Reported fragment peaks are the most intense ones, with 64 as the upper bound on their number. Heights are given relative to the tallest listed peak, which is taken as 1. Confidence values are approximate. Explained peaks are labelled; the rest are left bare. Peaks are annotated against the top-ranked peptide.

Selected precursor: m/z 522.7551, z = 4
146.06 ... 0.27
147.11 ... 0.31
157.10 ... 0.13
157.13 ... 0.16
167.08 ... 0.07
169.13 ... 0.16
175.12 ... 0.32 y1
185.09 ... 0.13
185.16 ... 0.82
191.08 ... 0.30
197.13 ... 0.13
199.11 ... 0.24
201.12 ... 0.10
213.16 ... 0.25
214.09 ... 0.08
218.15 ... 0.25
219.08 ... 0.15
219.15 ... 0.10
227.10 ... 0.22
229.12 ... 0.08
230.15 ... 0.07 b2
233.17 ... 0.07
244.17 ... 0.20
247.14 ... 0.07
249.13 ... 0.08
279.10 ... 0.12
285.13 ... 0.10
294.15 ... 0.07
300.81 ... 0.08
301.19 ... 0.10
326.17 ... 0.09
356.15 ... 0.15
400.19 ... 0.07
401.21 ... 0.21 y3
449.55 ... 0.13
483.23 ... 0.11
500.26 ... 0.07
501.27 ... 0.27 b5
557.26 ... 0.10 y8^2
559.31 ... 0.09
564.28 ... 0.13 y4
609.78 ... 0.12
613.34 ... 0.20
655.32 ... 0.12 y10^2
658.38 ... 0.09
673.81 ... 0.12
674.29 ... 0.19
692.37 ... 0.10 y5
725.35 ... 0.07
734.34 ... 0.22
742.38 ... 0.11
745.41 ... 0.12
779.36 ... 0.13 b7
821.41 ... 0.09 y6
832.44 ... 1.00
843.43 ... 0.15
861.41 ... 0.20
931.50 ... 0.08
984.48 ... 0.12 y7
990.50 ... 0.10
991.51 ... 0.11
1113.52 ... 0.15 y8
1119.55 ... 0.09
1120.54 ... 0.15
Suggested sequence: KTDGVYDPVEYEKYPER
How sure: 99%
Modifications: none; Chemical formula: C94H138N22O32; Calculated mass: 2086.9848 Da; Mass error: +3.1 ppm; Share of listed intensity explained: 17%; Protein's organism: Rattus norvegicus; Order taken from the database: K1-T2, D3-V5, Y6-D7, P8-V9, P15-E16

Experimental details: Biological source: Rattus norvegicus. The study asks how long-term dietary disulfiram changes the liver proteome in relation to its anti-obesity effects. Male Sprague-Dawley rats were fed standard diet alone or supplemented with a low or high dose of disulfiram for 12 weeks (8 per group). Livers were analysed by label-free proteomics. Sample conditions: strain: Sprague-Dawley; material: liver; treatment: none (standard diet alone); dose: 0 mg/kg body weight; medium: standard diet; time: 12 weeks. Protein cleavage by trypsin. The spectra come from Q Exactive, and fragmentation was by HCD.